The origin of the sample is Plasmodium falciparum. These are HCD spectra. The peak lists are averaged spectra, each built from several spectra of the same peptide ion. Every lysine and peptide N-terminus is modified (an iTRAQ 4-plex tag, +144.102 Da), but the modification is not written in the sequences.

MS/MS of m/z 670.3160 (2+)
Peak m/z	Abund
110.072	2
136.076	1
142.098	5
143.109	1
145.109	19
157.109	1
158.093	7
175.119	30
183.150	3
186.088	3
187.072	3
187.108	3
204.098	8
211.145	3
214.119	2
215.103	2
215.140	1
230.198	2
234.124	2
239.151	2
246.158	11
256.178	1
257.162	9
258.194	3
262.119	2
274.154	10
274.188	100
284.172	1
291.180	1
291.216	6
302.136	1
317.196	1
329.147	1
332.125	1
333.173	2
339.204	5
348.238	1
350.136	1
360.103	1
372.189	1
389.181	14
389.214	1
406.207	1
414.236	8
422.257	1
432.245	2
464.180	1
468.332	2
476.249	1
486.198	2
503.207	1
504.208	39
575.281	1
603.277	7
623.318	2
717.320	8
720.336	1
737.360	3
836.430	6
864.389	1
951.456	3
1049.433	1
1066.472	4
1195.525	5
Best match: EDDVNFSDVR [0.99]
Calculated mass: 1338.6174 Da
Matched intensity: 79%
Cleavages seen: 9 of 9
Protein match: Uncharacterized protein PF3D7_1120000 (PF11_0207, Q8IIG7)
Species: Plasmodium falciparum
Annotated peaks:
175.119 → y1+
274.188 → y2+
389.214 → y3+
476.249 → y4+
623.318 → y5+
737.360 → y6+
836.430 → y7+
951.456 → y8+
274.154 → b1+
389.181 → b2+
504.208 → b3+
603.277 → b4+
717.320 → b5+
864.389 → b6+
157.109 → y1-H2O+
158.093 → y1-NH3+
256.178 → y2-H2O+
257.162 → y2-NH3+
372.189 → y3-NH3+
720.336 → y6-NH3+
486.198 → b3-H2O+
246.158 → a1+
575.281 → a4+
187.108 → int DV-CO
214.119 → int VN
215.103 → int DV
234.124 → int NF-CO
262.119 → int NF
302.136 → int SDV
329.147 → int DVN
332.125 → int FSD-H2O
350.136 → int FSD
464.180 → int NFSD
145.109 → intact tag